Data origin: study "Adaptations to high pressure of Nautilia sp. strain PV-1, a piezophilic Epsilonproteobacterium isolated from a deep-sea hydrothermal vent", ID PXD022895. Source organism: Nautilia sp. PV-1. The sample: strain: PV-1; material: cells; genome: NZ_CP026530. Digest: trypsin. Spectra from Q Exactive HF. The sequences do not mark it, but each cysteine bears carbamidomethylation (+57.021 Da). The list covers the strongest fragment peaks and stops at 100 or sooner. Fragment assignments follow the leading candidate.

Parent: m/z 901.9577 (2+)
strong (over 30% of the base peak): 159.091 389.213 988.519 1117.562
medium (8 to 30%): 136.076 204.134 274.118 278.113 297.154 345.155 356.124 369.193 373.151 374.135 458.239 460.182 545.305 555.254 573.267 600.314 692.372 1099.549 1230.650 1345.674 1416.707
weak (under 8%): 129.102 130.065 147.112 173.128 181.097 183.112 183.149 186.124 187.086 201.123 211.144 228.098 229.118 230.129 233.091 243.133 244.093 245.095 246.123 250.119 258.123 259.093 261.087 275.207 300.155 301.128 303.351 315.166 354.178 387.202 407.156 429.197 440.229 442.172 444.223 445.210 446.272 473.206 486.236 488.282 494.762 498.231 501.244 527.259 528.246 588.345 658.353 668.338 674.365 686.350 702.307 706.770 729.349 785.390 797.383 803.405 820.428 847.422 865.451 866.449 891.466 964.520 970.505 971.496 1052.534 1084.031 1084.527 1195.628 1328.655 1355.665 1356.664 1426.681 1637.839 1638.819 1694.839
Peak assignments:
m/z 147.112: y1 +K
m/z 204.134: y2 +G
m/z 389.213: y4 +GQ
m/z 488.282: y5 +V
m/z 545.305: y6 +G
m/z 692.372: y7 +F
m/z 820.428: y8 +Q
m/z 891.466: y9 +A
m/z 988.519: y10 +P
m/z 494.762: y10++
m/z 1117.562: y11 +E
m/z 1230.650: y12 +I
m/z 1345.674: y13 +D
m/z 1416.707: y14 +A
m/z 201.123: b2 +IS
m/z 387.202: b3 +W
m/z 458.239: b4 +A
m/z 573.267: b5 +D
m/z 686.350: b6 +I
m/z 129.102: y1-H2O
m/z 186.124: y2-H2O
m/z 315.166: y3-NH3
m/z 803.405: y8-NH3
m/z 971.496: y10-NH3
m/z 1099.549: y11-H2O
m/z 1328.655: y13-NH3
m/z 183.112: b2-H2O
m/z 369.193: b3-H2O
m/z 440.229: b4-H2O
m/z 555.254: b5-H2O
m/z 668.338: b6-H2O
m/z 797.383: b7-H2O
m/z 173.128: a2
m/z 658.353: a6
m/z 229.118: internal DI
m/z 230.129: internal WA-CO
m/z 243.133: internal IE
m/z 246.123: internal SW-CO
m/z 258.123: internal WA
m/z 274.118: internal SW
m/z 297.154: internal PAQ
m/z 300.155: internal ADI
m/z 345.155: internal SWA
m/z 373.151: internal WAD
m/z 429.197: internal ADIE
m/z 444.223: internal PAQF
m/z 460.182: internal SWAD
m/z 486.236: internal WADI
m/z 501.244: internal PAQFG
m/z 600.314: internal PAQFGV
m/z 159.091: immonium W
Best hit: ISWADIEPAQFGVGQGK (0.99)
Modified residues: none; Elemental formula: C82H123N21O25; Precursor mass error: +0.5 ppm; Matched intensity: 75%; Cleavages seen: 14 of 16; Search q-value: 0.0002; Protein match: Chemotaxis protein ec 2.7.3 (NAMH_0361, B9L826); Precursor neutral mass: 1801.901 Da; Order not shown by the fragments: I1-S2, G14-Q15
Likely interfering peptide: YNEEPM(ox)EVGPLACMVVNYAAGNKK (3+, m/z 900.75): y2 275.207, b2 278.113, b3 407.156, y4 446.272, y6 588.345, y8 865.451, y9 964.520